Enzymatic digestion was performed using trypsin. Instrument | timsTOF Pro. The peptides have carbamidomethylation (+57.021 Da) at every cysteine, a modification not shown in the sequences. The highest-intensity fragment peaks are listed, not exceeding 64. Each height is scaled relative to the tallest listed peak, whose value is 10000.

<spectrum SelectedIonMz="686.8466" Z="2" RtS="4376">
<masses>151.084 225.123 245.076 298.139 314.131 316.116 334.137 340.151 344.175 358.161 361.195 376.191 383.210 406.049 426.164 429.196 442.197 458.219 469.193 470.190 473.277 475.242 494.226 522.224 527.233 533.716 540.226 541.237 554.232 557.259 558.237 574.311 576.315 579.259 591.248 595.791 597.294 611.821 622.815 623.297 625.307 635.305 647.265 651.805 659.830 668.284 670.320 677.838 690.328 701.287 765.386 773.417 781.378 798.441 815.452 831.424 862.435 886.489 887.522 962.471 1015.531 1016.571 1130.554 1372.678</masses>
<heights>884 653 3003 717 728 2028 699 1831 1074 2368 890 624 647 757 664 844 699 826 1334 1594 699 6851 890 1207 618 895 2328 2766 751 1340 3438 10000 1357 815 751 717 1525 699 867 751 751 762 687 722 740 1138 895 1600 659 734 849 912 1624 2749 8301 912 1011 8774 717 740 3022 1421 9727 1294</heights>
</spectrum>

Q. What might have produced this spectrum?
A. ELDEAQLVNWR
Confidence: 0.99

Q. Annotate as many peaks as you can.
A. b2-H2O at 225.12, internal-DE at 245.08, internal-DEA at 316.12, b3-H2O at 340.15, y2-NH3 at 344.18, b3 at 358.16, y2 at 361.20, internal-LDEA at 429.20, y3-NH3 at 458.22, b4-H2O at 469.19, y3 at 475.24, b5-H2O at 540.23, b5 at 558.24, y4 at 574.31, b6-H2O at 668.28, p-H2O++ at 677.84, b7-H2O at 781.38, y6 at 815.45, y7 at 886.49, y8 at 1015.53, y9 at 1130.55, p at 1372.68

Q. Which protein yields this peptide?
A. Pre-mRNA-processing factor 39 (prp39, O74970), residues 276 to 286.